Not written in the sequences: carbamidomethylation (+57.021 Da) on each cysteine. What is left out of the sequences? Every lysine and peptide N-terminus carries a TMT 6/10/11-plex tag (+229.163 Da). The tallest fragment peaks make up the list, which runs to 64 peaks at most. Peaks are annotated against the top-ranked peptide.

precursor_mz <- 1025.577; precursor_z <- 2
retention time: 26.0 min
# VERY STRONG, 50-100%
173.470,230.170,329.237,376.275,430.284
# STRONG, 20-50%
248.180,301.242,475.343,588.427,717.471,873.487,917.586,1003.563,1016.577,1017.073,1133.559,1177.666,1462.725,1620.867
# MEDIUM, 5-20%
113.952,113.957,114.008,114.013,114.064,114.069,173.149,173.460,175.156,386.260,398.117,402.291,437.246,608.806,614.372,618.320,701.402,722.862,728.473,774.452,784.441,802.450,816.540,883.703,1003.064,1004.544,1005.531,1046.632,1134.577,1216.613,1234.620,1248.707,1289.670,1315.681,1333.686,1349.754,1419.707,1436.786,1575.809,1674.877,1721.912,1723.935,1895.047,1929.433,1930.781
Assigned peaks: y1 +K at 376.275 | y2 +V at 475.343 | y3 +I at 588.427 | y4 +E at 717.471 | y5 +V at 816.540 | y6 +T at 917.586 | y7 +E at 1046.632 | y8 +M at 1177.666 | y9 +A at 1248.707 | y10 +T at 1349.754 | y11 +S at 1436.786 | y13 +PS at 1620.867 | y14 +T at 1721.912 | b1 +V at 329.237 | b2 +T at 430.284 | b4 +PS at 614.372 | b5 +S at 701.402 | b6 +T at 802.450 | b7 +A at 873.487 | b9 +ME at 1133.559 | b10 +T at 1234.620 | b11 +V at 1333.686 | b12 +E at 1462.725 | b13 +I at 1575.809 | b14 +V at 1674.877 | b6-H2O at 784.441 | b10-H2O at 1216.613 | b11-H2O at 1315.681 | a1 at 301.242 | a2 at 402.291 | a6 at 774.452 | precursor-H2O(2+) at 1016.577 | precursor-NH3(2+) at 1017.073 | whole tag at 230.170
Shortlist: {"VTPSSTAMETVEIVK": 0.99}
Molecular formula: C84[13C]8H158N18[15N]2O29S; Share of listed intensity explained: 74%; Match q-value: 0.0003; Protein's organism: Chaetomium thermophilum; Neutral mass: 2049.139 Da; Order taken from the database: P3-S4

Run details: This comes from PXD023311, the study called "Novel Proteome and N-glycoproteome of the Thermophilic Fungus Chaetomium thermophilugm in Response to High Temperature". Species: Thermochaetoides thermophila. Sample conditions: strain: CGMCC 3.17990; material: mycelium; medium: CCM medium; time: 3 days growth; temperature: 30, 50 and 55 °C mixed in one TMT set; fraction: 18. The digest was prepared with trypsin. The fragmentation method was HCD, and the measurements were made on Q Exactive Plus.